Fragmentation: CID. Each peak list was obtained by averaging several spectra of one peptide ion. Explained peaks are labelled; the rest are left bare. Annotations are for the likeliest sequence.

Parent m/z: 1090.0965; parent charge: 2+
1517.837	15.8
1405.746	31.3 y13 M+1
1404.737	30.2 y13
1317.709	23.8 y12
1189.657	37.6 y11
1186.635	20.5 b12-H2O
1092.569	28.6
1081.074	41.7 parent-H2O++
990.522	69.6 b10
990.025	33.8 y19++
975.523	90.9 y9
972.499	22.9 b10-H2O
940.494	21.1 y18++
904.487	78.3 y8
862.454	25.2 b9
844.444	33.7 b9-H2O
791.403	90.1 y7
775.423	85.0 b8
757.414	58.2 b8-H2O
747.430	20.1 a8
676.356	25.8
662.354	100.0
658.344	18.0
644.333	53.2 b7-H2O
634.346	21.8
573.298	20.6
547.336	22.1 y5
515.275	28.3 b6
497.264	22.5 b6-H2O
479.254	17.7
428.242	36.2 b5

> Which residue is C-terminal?
Lysine, K.

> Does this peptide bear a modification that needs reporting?
No reportable modification.

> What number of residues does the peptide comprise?
The peptide is 21 residues long.

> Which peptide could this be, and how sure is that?
VTVGASFLSQTLALEDSTIVK, probability 98%